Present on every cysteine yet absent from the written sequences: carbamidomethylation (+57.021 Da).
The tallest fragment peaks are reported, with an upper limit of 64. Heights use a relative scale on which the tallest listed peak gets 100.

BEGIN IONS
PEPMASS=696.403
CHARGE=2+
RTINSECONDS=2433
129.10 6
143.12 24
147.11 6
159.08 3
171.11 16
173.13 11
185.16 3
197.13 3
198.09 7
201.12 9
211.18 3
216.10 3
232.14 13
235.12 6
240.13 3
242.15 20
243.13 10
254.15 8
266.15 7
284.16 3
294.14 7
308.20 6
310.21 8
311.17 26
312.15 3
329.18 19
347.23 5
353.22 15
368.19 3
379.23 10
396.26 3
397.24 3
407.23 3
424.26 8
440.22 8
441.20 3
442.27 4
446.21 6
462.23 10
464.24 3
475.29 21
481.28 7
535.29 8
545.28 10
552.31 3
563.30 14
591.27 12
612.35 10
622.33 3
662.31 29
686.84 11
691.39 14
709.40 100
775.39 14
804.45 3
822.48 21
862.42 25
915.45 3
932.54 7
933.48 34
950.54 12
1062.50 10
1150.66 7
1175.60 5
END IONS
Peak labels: y1 +K at 147.11, y3 +TV at 347.23, y5 +GA at 475.29, y6 +H at 612.35, y7 +P at 709.40, y8 +I at 822.48, y9 +Q at 950.54, y11 +SL at 1150.66, b2 +GL at 171.11, b3 +A at 242.15, b4 +S at 329.18, b5 +L at 442.27, y1-18 at 129.10, y7-18 at 691.39, y9-18 at 932.54, b4-18 at 311.17, b5-18 at 424.26, b6-18 at 552.31, a2 at 143.12, internal AS at 159.08, internal SL-28 at 173.13, internal SL at 201.12, internal PH at 235.12
Candidate sequences:
1. GLASLQIPHGATVK (prob. 99%)
PTMs: none; Monoisotopic mass: 1390.7932 Da; Bonds covered: 10 of 13; Protein match: Phagosome assembly factor 1 (PHAF1, Q9BSU1); Position in protein: 156-169; Residues the ladder does not order: G1-L2, G10-A11, T12-V13

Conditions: The sample derives from Homo sapiens. The data were collected using HCD fragmentation.